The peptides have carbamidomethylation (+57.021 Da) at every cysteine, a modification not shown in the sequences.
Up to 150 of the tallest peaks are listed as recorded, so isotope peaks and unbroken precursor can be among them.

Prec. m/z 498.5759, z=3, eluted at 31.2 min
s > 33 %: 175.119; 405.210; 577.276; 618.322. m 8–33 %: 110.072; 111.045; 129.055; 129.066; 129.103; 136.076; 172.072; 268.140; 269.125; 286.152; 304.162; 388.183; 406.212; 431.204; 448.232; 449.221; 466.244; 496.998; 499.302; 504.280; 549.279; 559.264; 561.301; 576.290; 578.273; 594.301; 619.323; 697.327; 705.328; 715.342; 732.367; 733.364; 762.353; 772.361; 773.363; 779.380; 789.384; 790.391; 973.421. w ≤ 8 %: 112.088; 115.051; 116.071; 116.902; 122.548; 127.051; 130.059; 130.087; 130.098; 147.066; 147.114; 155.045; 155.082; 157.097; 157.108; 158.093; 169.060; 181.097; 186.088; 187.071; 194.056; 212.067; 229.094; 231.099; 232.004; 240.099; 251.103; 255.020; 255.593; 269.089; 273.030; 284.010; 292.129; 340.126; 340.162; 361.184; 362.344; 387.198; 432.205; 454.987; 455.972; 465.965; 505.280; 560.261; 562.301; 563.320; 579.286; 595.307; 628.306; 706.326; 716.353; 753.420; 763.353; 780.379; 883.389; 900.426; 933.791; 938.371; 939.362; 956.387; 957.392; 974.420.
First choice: ERYQQGNGGVTER (prob. 0.99)
Modifications: none
Formula: C60H96N22O23
Calculated monoisotopic mass: 1492.7019 Da
Error: +2.7 ppm
Matched intensity: 74%
Bond coverage: 11 of 12
From protein: Intraflagellar transport protein 57 homolog (IFT57, Q9NWB7)
Residues: 330-342
Precursor neutral mass: 1492.706 Da
Stretches of unproven order: E1-R2
Ions assigned: imm. R-NH3 = 112.088; GG internal = 115.051; GV-CO internal = 129.103; imm. Y = 136.076; GV internal = 157.097; y1-H2O = 157.108; y1-NH3 = 158.093; GN internal = 172.072; y1 = 175.119; QG internal = 186.088; GNG internal = 229.094; TE internal = 231.099; b2-H2O = 268.140; b2-NH3 = 269.125; b2 = 286.152; YQ internal = 292.129; y2 = 304.162; y3-H2O = 387.198; y3-NH3 = 388.183; y3 = 405.210; y3 13C = 406.212; b3-H2O = 431.204; b3-H2O 13C = 432.205; RYQ internal = 448.232; b3 = 449.221; y4 = 504.280; y4 13C = 505.280; a4 = 549.279; b4-H2O = 559.264; y5 = 561.301; y5 13C = 562.301; RYQQ internal = 576.290; b4 = 577.276; y6 = 618.322; y6 13C = 619.323; b5 = 705.328; b5 13C = 706.326; y7-NH3 = 715.342; y7 = 732.367; y7 13C = 733.364; b6 = 762.353; b6 13C = 763.353; y8-NH3 = 772.361; y8-NH3 13C = 773.363; y8 = 789.384; y8 13C = 790.391; y9-NH3 = 900.426; b9-NH3 = 973.421; b9-NH3 13C = 974.420

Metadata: Organism(s): Homo sapiens. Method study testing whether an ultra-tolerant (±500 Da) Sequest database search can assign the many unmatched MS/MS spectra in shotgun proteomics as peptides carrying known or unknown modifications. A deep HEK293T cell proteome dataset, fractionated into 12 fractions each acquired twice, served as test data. Experimental condition: strain: HEK293T; material: cells; method: Q Exactive, data-dependent MS/MS. Enzyme: trypsin. The spectra were recorded with HCD fragmentation.